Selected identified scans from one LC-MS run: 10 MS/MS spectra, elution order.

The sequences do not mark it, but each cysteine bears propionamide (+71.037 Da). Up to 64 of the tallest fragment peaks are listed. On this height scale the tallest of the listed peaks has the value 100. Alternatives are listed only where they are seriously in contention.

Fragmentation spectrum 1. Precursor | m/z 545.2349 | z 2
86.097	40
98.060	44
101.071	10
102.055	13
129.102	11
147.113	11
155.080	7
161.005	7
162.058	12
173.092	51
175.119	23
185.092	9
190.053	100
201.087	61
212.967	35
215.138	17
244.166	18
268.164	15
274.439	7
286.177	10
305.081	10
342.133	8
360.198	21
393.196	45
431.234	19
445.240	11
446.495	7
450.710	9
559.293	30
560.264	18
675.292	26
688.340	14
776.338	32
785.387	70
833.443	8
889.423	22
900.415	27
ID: (ac)-M(ox)DPEQAGQR
How sure: 99%
Mods: acetylation on the N-terminus and oxidation on M1
Chemical formula: C42H68N14O18S
Calculated monoisotopic mass: 1088.4557 Da
Precursor error: -0.4 ppm
Intensity explained: 46%
Organism: Bos taurus
Neutral mass: 1088.455 Da
Order not fixed by the main ion series: G7-Q8
Ions assigned:
101.07  Q immonium
102.06  E immonium
162.06  a1
175.12  y1
190.05  b1
305.08  b2
360.20  y3
393.20  y7^2+
431.23  y4
450.71  y8^2+
559.29  y5
688.34  y6
785.39  y7
900.42  y8

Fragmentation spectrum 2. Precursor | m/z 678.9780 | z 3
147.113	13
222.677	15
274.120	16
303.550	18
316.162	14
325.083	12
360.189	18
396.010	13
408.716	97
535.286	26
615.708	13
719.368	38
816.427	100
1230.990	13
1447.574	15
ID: SYQM(ox)TNYESVPPSPQYK
How sure: 90%
Mods: oxidation on M4
Chemical formula: C90H131N21O31S
Calculated monoisotopic mass: 2033.9041 Da
Precursor error: +4.0 ppm
Intensity explained: 69%
Organism: Bos taurus
Neutral mass: 2033.912 Da
Order not fixed by the main ion series: S1-V10, P12-S13, P14-Y16
Ions assigned:
147.11  y1
360.19  y6^2+
408.72  y7^2+
535.29  y4
719.37  y6
816.43  y7

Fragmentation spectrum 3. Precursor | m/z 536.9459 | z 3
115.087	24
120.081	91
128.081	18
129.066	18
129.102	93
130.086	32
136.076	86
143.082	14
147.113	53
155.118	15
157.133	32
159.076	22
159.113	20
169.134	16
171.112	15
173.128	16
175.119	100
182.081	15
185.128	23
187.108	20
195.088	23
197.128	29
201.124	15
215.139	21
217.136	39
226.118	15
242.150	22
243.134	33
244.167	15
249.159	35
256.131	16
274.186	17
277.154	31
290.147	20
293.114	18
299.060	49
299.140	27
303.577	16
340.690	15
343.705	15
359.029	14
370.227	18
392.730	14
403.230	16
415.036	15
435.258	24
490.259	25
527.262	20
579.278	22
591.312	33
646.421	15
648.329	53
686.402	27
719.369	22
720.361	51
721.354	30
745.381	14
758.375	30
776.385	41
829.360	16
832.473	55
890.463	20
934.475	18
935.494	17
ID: DAKLYEIGAGTSEVR
How sure: 99%
Mods: none
Chemical formula: C69H113N19O25
Calculated monoisotopic mass: 1607.8155 Da
Precursor error: +0.2 ppm
Intensity explained: 30%
Organism: Bos taurus
Neutral mass: 1607.816 Da
Order not fixed by the main ion series: D1-Y5, G10-T11
Ions assigned:
136.08  Y immonium
159.08  a2
175.12  y1
242.15  int IGA
274.19  y2
403.23  y3
490.26  y4
591.31  b5
648.33  y6
719.37  y7
720.36  b6
758.38  y8-18
776.39  y8
890.46  b8

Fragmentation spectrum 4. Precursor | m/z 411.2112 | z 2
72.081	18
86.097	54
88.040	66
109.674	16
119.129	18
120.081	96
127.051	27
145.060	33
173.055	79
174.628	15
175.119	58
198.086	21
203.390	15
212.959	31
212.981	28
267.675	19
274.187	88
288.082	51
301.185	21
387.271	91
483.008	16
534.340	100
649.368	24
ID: DGDFLVR
How sure: 99%
Mods: none
Chemical formula: C36H56N10O12
Calculated monoisotopic mass: 820.4079 Da
Precursor error: -0.1 ppm
Intensity explained: 79%
Neutral mass: 820.408 Da
Order not fixed by the main ion series: D1-G2
Ions assigned:
72.08  V immonium
86.10  L/I immonium
88.04  a1
120.08  F immonium
145.06  a2
173.06  b2
175.12  y1
267.68  y4^2+
274.19  y2
288.08  b3
387.27  y3
534.34  y4
649.37  y5

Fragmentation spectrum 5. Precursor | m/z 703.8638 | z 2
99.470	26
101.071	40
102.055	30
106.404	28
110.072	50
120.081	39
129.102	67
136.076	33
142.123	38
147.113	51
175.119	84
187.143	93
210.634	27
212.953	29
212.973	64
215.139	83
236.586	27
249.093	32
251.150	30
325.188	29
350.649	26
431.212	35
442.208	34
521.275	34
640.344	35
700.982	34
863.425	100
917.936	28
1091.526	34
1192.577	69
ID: ITTDIDQVCSIK
How sure: 99%
Mods: only the fixed ones
Chemical formula: C59H103N15O22S
Calculated monoisotopic mass: 1405.7123 Da
Precursor error: +0.5 ppm
Intensity explained: 46%
Organism: Bos taurus
Neutral mass: 1405.713 Da
Order not fixed by the main ion series: I1-T2, D6-V8, C9-I11
Ions assigned:
101.07  Q immonium
129.10  y1-18
147.11  y1
187.14  a2
215.14  b2
431.21  b4
521.28  y4
863.43  y7
1091.53  y9
1192.58  y10

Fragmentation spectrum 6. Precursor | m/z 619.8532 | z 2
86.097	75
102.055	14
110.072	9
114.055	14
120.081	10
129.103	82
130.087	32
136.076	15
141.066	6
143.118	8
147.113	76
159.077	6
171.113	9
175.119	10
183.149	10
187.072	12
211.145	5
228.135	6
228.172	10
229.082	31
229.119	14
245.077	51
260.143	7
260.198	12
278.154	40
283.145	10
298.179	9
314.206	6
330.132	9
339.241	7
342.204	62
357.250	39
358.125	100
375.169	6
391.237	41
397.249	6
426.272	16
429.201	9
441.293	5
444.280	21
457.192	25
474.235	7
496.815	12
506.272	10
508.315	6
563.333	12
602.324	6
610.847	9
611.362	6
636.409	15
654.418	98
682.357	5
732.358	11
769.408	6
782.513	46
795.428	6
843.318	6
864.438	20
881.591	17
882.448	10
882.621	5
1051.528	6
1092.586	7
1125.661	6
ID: (ac)-ADEVKPISPLK
How sure: 99%
Mods: acetylation on the N-terminus
Chemical formula: C56H95N13O18
Calculated monoisotopic mass: 1237.6918 Da
Precursor error: +0.0 ppm
Intensity explained: 73%
Organism: Bos taurus
Neutral mass: 1237.692 Da
Order not fixed by the main ion series: P6-I7
Ions assigned:
86.10  L/I immonium
102.06  E immonium
114.06  b1
129.10  y1-18
130.09  y1-17
147.11  y1
183.15  int PI-28
211.15  int PI
228.17  int VK
229.08  b2
229.12  int EV
245.08  int DE
260.20  y2
298.18  int PIS
330.13  a3
339.24  y3-18
357.25  y3
358.13  b3
426.27  y4-18
429.20  a4
441.29  y8^2+
444.28  y4
457.19  b4
496.82  y9-18^2+
508.32  int PISPL
563.33  y10^2+
610.85  p-18^2+
636.41  y6-18
654.42  y6
782.51  y7
795.43  b7
864.44  b8-18
881.59  y8
882.45  b8
1092.59  b10
1125.66  y10

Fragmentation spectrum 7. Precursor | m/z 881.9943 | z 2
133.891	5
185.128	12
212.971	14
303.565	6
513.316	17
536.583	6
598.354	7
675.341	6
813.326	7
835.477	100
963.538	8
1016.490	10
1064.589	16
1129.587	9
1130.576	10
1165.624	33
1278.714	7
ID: IAVSNITTQPPQPGAIR
How sure: 90%
Mods: none
Chemical formula: C77H131N23O24
Calculated monoisotopic mass: 1761.9737 Da
Precursor error: +0.2 ppm
Intensity explained: 74%
Neutral mass: 1761.974 Da
Order not fixed by the main ion series: I1-A2, V3-N5, P10-Q12, P13-R17
Ions assigned:
185.13  b2
513.32  y5
598.35  b6
835.48  y8
963.54  y9
1064.59  y10
1165.62  y11
1278.71  y12

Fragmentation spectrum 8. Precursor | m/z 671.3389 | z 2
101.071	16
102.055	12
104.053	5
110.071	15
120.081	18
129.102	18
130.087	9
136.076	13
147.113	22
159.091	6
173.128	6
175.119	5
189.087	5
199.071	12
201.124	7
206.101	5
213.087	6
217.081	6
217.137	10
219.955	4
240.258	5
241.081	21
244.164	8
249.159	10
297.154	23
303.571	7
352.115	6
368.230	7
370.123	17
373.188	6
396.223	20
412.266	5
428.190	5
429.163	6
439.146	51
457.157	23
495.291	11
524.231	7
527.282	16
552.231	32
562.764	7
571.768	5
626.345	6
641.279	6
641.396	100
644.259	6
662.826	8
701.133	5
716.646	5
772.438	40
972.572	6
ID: (pyro)-QEESLMPAQVVK
How sure: 99%
Mods: cyclisation to pyroglutamate on the N-terminus
Chemical formula: C58H96N14O20S
Calculated monoisotopic mass: 1340.6646 Da
Precursor error: -1.0 ppm
Intensity explained: 71%
Organism: Bos taurus
Neutral mass: 1340.663 Da
Order not fixed by the main ion series: Q1-E2, P7-V11
Ions assigned:
101.07  Q immonium
102.06  E immonium
104.05  M immonium
129.10  y1-18
130.09  y1-17
147.11  y1
173.13  int SL-28
189.09  int ES-28
199.07  int ES-18
201.12  int SL
213.09  a2
217.08  int ES
241.08  b2
297.15  int PAQ
352.12  b3-18
370.12  b3
396.22  int PAQV
429.16  a4
439.15  b4-18
457.16  b4
495.29  int PAQVV
552.23  b5-18
641.40  y6
662.83  p-17^2+
772.44  y7

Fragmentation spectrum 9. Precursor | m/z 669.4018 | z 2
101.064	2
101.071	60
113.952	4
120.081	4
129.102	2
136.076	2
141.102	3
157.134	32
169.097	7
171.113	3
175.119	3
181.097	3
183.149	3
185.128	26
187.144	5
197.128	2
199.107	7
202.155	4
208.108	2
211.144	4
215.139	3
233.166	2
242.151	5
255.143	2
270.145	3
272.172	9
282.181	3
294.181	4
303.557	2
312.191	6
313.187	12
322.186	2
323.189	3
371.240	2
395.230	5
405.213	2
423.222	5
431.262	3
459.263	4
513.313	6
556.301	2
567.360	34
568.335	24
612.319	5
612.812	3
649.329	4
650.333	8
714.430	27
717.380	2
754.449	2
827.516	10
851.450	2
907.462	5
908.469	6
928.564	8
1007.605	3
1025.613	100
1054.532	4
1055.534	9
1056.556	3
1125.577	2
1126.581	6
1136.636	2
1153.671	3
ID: ALQPTIFPVVPR
How sure: 99%
Mods: none
Chemical formula: C64H104N16O15
Calculated monoisotopic mass: 1336.7867 Da
Precursor error: +1.7 ppm
Intensity explained: 77%
Organism: Bos taurus
Neutral mass: 1336.789 Da
Order not fixed by the main ion series: A1-L2, P8-V9
Ions assigned:
101.07  Q immonium
120.08  F immonium
157.13  a2
171.11  int PT-28
175.12  y1
181.10  int PT-18
185.13  b2
187.14  int TI-28
197.13  int PV
199.11  int PT
215.14  int TI
242.15  int LQ
255.14  y2-17
272.17  y2
294.18  int PTI-18
312.19  int PTI
313.19  b3
371.24  y3
459.26  int PTIF
513.31  y9^2+
567.36  y5
568.34  y10-18^2+
714.43  y6
827.52  y7
928.56  y8
1007.61  y9-18
1025.61  y9
1136.64  y10-17
1153.67  y10

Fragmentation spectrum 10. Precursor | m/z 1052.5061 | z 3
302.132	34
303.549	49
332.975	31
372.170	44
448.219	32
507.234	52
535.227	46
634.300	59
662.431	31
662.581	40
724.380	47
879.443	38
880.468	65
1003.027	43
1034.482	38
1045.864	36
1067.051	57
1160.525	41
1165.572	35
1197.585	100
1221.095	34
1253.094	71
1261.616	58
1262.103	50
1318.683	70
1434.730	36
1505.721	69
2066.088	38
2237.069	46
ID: GAWGYVQGGM(ox)GALSDAIASSATAHGVSIFTEK
How sure: 90%
Mods: oxidation on M10
Chemical formula: C138H211N37O46S
Calculated monoisotopic mass: 3154.5030 Da
Precursor error: -2.1 ppm
Intensity explained: 56%
Organism: Bos taurus
Neutral mass: 3154.496 Da
Order not fixed by the main ion series: G1-G4, G8-M10, G11-A12, L13-A18, S19-H24, G25-V26, S27-K32
Ions assigned:
372.17  b4
448.22  int GYVQ
507.23  a5
535.23  b5
634.30  b6
724.38  y6
880.47  y8
1003.03  y20^2+
1067.05  y22^2+
1197.59  y25^2+
1253.09  y26-17^2+
1261.62  y26^2+
1434.73  y14
1505.72  y30-17^2+

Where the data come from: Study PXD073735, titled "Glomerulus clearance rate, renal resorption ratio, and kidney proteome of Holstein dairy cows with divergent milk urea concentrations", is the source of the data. The analysed material came from Bos taurus. Cleaved with trypsin. Spectra were acquired on Q Exactive HF.